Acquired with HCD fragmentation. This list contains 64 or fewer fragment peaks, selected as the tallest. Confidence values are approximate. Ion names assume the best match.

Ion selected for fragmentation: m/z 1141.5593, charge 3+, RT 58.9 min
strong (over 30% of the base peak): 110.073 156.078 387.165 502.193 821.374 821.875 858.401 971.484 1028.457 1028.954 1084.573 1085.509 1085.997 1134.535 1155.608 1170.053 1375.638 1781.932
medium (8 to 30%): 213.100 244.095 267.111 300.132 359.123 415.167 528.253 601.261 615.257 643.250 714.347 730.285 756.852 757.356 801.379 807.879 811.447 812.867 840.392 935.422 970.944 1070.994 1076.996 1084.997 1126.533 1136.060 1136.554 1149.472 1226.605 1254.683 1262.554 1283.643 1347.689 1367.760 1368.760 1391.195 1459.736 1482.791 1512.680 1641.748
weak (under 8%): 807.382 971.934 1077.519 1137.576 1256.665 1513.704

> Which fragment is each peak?
156.078: y1 +H
213.100: y2 +G
300.132: y3 +S
387.165: y4 +S
502.193: y5 +D
601.261: y6 +V
714.347: y7 +L
801.379: y8 +S
858.401: y9 +G
971.484: y10 +L
1084.573: y11 +L
1155.608: y12 +A
1254.683: y13 +V
1367.760: y14 +L
1482.791: y15 +D
1781.932: y18 +PMA
244.095: b2 +DQ
359.123: b3 +D
643.250: b5 +FH
730.285: b6 +S
1149.472: b11
1262.554: b12 +I
1375.638: b13 +L
756.852: b14++ +H
1641.748: b15 +E
821.374: b15++
935.422: b17++ +PM
970.944: b18++ +A
1028.457: b19++ +D
1084.997: b20++ +L
1134.535: b21++ +V
1170.053: b22++ +A
840.392: y9-H2O
812.867: b15-NH3++
615.257: a5
267.111: internal-HE
415.167: internal-PMAD
528.253: internal-PMADL
110.073: H immonium
757.356: b14++ isotope
821.875: b15++ isotope
1028.954: b19++ isotope
1368.760: y14 isotope

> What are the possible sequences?
DQDFHSGTFGGILHEPMADLVALLGSLVDSSGH (99%)

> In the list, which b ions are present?
b2, b3, b5, b6, b11, b12, b13, b14, b15, b17, b18, b19, b20, b21 and b22.